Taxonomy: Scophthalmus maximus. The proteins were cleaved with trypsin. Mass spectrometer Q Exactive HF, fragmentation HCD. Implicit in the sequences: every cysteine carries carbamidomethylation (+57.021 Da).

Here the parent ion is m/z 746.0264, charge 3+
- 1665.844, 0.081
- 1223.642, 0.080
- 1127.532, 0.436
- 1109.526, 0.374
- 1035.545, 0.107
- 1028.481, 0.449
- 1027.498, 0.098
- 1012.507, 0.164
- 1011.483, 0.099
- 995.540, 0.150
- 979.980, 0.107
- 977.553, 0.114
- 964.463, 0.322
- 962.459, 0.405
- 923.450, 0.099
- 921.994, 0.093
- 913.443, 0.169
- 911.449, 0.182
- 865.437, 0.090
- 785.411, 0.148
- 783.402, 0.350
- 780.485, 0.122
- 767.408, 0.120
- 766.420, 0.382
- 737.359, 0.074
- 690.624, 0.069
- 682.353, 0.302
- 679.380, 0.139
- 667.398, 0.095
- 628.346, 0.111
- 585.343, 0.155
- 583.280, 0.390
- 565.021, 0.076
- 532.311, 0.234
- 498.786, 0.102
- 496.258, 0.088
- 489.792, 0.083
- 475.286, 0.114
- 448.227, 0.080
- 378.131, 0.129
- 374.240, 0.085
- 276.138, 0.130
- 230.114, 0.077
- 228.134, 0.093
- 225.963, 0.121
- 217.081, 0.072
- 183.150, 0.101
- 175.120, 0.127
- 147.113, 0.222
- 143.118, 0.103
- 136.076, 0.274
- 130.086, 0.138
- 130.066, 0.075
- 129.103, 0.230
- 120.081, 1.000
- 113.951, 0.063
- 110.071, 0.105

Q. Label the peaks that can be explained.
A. 147.113 is y1; 374.240 is y4; 475.286 is y5; 532.311 is y6; 679.380 is y7; 766.420 is y8; 913.443 is y9; 1028.481 is y10; 1127.532 is y11; 276.138 is b2; 585.343 is b5; 962.459 is b8; 1109.526 is b9; 129.103 is y1-18; 130.086 is y1-17; 448.227 is y9-18^2; 923.450 is y17-18^2; 228.134 is internal GAV; 230.114 is internal TGA; 378.131 is internal FDD; 120.081 is imm(F)

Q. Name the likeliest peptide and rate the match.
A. KM(+15.99)PIVFDDFVDM(+15.99)SFGTGAVK (confidence 0.99)
Another precursor seems to contribute: IVHGLFLNTLDTQTVSFSSR, 3+, precursor 745.73. Ions: 175.120 is y1; 583.280 is y5; 667.398 is b6; 682.353 is y6; 783.402 is y7; 1012.507 is y9